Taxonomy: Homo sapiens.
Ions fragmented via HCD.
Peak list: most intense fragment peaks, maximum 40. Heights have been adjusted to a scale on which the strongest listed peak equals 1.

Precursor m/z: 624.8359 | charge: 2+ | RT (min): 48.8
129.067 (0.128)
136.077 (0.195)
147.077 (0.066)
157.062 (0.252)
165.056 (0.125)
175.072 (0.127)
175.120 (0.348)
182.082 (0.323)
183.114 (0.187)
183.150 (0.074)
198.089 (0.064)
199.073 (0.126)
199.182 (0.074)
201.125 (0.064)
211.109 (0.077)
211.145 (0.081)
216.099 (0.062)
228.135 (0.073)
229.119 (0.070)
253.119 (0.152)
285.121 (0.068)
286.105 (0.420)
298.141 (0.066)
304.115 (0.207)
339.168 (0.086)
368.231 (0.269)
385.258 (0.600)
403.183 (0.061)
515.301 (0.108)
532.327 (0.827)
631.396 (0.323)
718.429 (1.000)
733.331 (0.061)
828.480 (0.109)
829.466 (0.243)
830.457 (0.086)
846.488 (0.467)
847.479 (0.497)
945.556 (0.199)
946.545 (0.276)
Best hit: SSQ[Deamidated]VQSVFPLR (99%)
Modifications: deamidation on Q3 | Chemical formula: C55H89N15O18 | Theoretical neutral mass: 1247.6510 Da | Precursor mass error: +5.0 ppm | Intensity explained: 71% | Protein: Matrilin-4 (MATN4, O95460) | Location: 79-89 | Neutral mass: 1247.657 Da
Fragment assignments:
* 147.077 = a2+
* 157.062 = b2-H2O+
* 175.072 = b2+
* 175.120 = y1+
* 183.150 = int. PL-CO
* 198.089 = int. QS-H2O
* 201.125 = int. Q[Deamidated]V-CO
* 211.145 = int. PL
* 216.099 = int. QS
* 228.135 = int. VQ
* 229.119 = int. Q[Deamidated]V
* 286.105 = b3-H2O+
* 304.115 = b3+
* 368.231 = y3-NH3+
* 385.258 = y3+
* 403.183 = b4+
* 515.301 = y4-NH3+
* 532.327 = y4+
* 631.396 = y5+
* 718.429 = y6+
* 828.480 = y7-H2O+
* 829.466 = y7-NH3+
* 846.488 = y7+
* 945.556 = y8+